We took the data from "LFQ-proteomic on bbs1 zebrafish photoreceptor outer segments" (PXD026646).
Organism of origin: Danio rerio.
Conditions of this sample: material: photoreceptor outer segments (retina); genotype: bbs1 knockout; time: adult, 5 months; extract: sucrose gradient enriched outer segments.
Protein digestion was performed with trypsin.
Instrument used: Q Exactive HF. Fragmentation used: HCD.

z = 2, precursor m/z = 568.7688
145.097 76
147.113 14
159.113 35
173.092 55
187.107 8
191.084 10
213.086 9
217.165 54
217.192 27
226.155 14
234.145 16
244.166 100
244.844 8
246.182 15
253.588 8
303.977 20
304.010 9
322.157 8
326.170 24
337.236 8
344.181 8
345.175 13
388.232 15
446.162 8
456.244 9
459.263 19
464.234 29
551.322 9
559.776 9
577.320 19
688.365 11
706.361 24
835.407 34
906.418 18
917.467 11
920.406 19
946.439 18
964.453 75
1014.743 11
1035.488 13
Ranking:
* TAEEELTESK	secure, 99%
PTMs: none; Formula: C46H77N11O22; Cleavages seen: 8 of 9; Neutral mass: 1135.523 Da; Residues the ladder does not order: T7-E8
Explained peaks:
m/z 145.10: a2
m/z 147.11: y1
m/z 173.09: b2
m/z 234.15: y2
m/z 326.17: internal ELT-H2O
m/z 344.18: internal ELT
m/z 345.18: y3-H2O
m/z 464.23: y4
m/z 577.32: y5
m/z 706.36: y6
m/z 835.41: y7
m/z 946.44: y8-H2O
m/z 964.45: y8
m/z 1035.49: y9